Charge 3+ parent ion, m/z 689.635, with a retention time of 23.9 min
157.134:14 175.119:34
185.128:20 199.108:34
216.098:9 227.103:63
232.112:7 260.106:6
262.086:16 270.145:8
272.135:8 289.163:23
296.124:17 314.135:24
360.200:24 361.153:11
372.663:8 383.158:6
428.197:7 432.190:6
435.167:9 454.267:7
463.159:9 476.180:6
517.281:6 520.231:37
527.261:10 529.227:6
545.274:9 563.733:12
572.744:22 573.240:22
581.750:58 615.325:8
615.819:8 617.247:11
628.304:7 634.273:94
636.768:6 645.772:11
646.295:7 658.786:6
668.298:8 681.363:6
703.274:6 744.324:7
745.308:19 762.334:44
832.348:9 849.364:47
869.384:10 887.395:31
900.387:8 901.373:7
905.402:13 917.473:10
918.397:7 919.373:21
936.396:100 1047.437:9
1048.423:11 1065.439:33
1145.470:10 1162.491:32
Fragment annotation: 175.119 is y1, 289.163 is y2, 360.200 is y3, 520.231 is y4, 634.273 is y5, 762.334 is y6, 849.364 is y7, 936.396 is y8, 1065.439 is y9, 1162.491 is y10, 581.750 is y10++, 185.128 is b2, 545.274 is b5, 905.402 is b9, 272.135 is y2-NH3, 617.247 is y5-NH3, 745.308 is y6-NH3, 919.373 is y8-NH3, 1047.437 is y9-H2O, 1145.470 is y10-NH3, 572.744 is y10-H2O++, 573.240 is y10-NH3++, 428.197 is b4-H2O, 527.261 is b5-H2O, 887.395 is b9-H2O, 157.134 is a2, 517.281 is a5, 199.108 is internal-PE-CO, 216.098 is internal-SQ, 227.103 is internal-PE, 232.112 is internal-C[Carbamidomethyl]V-CO, 260.106 is internal-C[Carbamidomethyl]V, 262.086 is internal-TC[Carbamidomethyl], 296.124 is internal-SPE-H2O, 314.135 is internal-SPE, 361.153 is internal-TC[Carbamidomethyl]V, 432.190 is internal-ATC[Carbamidomethyl]V, 476.180 is internal-C[Carbamidomethyl]VTD, 529.227 is internal-PESSQ
Proposed sequence: LATC[Carbamidomethyl]VTDGSPESSQNC[Carbamidomethyl]ANR - confident
Modified residues: carbamidomethylation on C4 and carbamidomethylation on C16
Calculated monoisotopic mass: 2065.8793 Da
Bonds covered: 12 of 18
Protein: High-affinity branched chain amino acid ABC transporter, amino acid-binding protein (FRAAL0792, Q0RSK1)
Protein's organism: Frankia alni
Observed mass: 2065.883 Da
Order not shown by the fragments: L1-A2, T3-V5, T6-S9

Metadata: The sample derives from Frankia alni ACN14a. Sample conditions: strain: ACN14a. Protease used: trypsin. Measured on Q Exactive.